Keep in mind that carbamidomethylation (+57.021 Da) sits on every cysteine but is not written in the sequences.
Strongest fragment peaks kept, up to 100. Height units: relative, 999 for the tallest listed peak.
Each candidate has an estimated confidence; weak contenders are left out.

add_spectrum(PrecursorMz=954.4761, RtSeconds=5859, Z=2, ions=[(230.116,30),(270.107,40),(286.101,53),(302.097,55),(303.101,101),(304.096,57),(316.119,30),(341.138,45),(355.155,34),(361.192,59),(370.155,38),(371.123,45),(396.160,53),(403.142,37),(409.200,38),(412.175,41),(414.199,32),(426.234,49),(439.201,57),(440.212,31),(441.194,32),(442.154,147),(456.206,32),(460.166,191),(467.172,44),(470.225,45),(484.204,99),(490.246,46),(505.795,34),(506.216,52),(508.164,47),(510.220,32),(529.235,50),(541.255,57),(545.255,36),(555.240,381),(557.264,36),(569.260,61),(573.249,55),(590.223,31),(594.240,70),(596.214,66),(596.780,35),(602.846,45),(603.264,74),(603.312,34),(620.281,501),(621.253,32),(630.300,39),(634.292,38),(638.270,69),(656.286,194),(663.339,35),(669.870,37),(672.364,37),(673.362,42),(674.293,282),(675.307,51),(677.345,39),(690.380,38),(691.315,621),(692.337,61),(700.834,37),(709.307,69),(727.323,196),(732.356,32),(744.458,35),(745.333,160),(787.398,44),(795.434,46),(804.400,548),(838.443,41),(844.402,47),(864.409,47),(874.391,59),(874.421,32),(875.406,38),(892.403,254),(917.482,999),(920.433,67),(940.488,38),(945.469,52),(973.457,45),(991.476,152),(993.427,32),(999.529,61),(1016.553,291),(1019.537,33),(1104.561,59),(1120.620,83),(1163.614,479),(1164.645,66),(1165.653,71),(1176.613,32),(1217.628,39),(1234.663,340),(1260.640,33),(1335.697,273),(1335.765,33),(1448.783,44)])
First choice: DADASLTAFVLIAMQEGR
Estimated confidence: 99%
Other contenders: none close
Precursor error: -4.3 ppm | Explained intensity: 66% | Order taken from the database: D1-D3, A4-S5, M14-R18
Assigned peaks: 620.281 (y5) | 691.315 (y6) | 804.400 (y7) | 917.482 (y8) | 1016.553 (y9) | 1163.614 (y10) | 1234.663 (y11) | 1335.697 (y12) | 1448.783 (y13) | 302.097 (b3) | 460.166 (b5) | 573.249 (b6) | 674.293 (b7) | 745.333 (b8) | 892.403 (b9) | 991.476 (b10) | 1104.561 (b11) | 1217.628 (b12) | 999.529 (y9-NH3) | 442.154 (b5-H2O) | 555.240 (b6-H2O) | 656.286 (b7-H2O) | 727.323 (b8-H2O) | 874.391 (b9-H2O) | 973.457 (b10-H2O) | 545.255 (a6) | 864.409 (a9) | 945.469 (prec-H2O++)

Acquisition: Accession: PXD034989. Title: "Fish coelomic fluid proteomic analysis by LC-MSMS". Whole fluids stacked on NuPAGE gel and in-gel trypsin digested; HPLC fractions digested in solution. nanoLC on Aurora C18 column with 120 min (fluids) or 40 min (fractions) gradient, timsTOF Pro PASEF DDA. Proteolysis: trypsin. The spectra were recorded on timsTOF Pro.